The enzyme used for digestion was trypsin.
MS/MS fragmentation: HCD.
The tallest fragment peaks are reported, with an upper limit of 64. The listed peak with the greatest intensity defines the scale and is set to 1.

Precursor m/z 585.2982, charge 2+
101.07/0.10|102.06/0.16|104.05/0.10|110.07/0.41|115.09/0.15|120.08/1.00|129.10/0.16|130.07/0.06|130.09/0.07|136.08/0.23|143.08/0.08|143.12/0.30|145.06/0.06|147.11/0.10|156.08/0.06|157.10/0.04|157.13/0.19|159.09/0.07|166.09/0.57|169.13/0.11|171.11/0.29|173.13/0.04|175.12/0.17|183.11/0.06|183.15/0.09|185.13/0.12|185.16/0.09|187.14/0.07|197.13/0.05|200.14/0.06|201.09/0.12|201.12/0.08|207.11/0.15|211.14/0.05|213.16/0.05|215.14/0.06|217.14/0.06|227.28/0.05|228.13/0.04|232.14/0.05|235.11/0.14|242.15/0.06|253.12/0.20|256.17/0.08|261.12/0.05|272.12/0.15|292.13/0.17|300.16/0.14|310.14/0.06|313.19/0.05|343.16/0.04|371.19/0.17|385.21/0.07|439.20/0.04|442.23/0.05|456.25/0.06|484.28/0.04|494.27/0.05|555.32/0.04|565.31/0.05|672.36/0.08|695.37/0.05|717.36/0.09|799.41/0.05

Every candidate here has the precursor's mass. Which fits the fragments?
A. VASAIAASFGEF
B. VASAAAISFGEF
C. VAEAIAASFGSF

Choice C (VAEAIAASFGSF).

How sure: 0.99
Annotated peaks: 102.06 (imm E) | 115.09 (int. AA-CO) | 120.08 (imm F) | 143.08 (int. AA) | 143.12 (a2) | 145.06 (int. GS) | 157.13 (int. AI-CO) | 166.09 (y1) | 171.11 (b2) | 185.13 (int. AI) | 201.09 (int. AE) | 235.11 (y2-H2O) | 253.12 (y2) | 256.17 (int. AIA) | 272.12 (int. AEA) | 292.13 (y3-H2O) | 300.16 (b3) | 310.14 (y3) | 371.19 (b4) | 385.21 (int. AEAI) | 439.20 (y4-H2O) | 484.28 (b5) | 555.32 (b6) | 695.37 (b8-H2O)